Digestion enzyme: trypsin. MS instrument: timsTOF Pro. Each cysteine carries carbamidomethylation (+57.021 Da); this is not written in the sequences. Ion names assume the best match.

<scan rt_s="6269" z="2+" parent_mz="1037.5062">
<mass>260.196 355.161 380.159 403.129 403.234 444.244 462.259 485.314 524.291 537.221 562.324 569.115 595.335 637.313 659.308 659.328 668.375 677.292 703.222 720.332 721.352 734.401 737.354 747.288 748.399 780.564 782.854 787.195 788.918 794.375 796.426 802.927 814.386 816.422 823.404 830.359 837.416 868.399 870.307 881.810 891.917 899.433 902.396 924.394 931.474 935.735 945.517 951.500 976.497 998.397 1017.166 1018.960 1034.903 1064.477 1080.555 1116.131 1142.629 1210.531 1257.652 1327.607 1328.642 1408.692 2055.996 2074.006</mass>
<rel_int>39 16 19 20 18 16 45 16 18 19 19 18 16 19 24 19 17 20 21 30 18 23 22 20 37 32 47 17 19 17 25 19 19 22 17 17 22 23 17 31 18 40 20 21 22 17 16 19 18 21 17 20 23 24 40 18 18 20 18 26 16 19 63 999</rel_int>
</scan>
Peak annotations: 444.244 is y4-H2O | 462.259 is y4 | 720.332 is b7-NH3 | 737.354 is b7 | 899.433 is y17^2 | 976.497 is y9-NH3 | 1064.477 is b10-NH3 | 1080.555 is y10 | 1210.531 is b11-H2O | 1327.607 is b12 | 1408.692 is y13 | 2074.006 is p
Peptide: YLGAFNAEQSFVGEVTDVK
Match confidence: strong
Other possibilities: none in contention
Modifications: none | Molecular formula: C94H140N22O31 | Calculated mass: 2073.0055 Da | Mass error: -3.7 ppm | Backbone bonds with an ion: 6 of 18 | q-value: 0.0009